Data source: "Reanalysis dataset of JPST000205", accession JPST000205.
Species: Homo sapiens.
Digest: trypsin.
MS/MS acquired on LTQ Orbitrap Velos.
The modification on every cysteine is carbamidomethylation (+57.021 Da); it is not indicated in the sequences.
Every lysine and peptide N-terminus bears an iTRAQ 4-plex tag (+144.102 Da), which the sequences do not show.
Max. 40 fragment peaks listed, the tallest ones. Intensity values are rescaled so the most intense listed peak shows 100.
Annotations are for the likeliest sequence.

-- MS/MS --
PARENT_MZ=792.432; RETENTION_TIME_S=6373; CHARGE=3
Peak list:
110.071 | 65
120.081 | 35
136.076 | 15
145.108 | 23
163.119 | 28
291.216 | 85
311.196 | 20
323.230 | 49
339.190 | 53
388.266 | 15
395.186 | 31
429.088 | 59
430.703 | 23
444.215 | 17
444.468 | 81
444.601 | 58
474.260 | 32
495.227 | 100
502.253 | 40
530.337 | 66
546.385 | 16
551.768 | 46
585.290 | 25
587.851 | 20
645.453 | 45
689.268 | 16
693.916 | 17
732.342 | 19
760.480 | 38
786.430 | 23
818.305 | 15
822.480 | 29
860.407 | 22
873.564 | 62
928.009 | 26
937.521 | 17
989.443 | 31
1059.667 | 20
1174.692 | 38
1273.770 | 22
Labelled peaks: 110.07 = imm H | 136.08 = imm Y | 145.11 = whole tag | 291.22 = y1 | 311.20 = a2 | 323.23 = y4^2 | 339.19 = b2 | 395.19 = b6^2 | 430.70 = b7^2 | 474.26 = a3 | 495.23 = b8^2 | 502.25 = b3 | 530.34 = y8^2 | 546.39 = y3 | 551.77 = b9^2 | 585.29 = b4-H2O | 587.85 = y9^2 | 645.45 = y4 | 732.34 = b5 | 760.48 = y5 | 786.43 = precursor-H2O^3 | 822.48 = y14^2 | 860.41 = b7 | 873.56 = y6 | 937.52 = y16^2 | 989.44 = b8 | 1059.67 = y8 | 1174.69 = y9 | 1273.77 = y10
Call: GHYTEGAELVDSVLDVVRK, probability 99%
Calculated mass: 2374.2736 Da
Share of listed intensity explained: 75%
Cleavages seen: 14 of 18
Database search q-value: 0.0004
Order taken from the database: G1-H2, T4-E5, S12-V13, V17-R18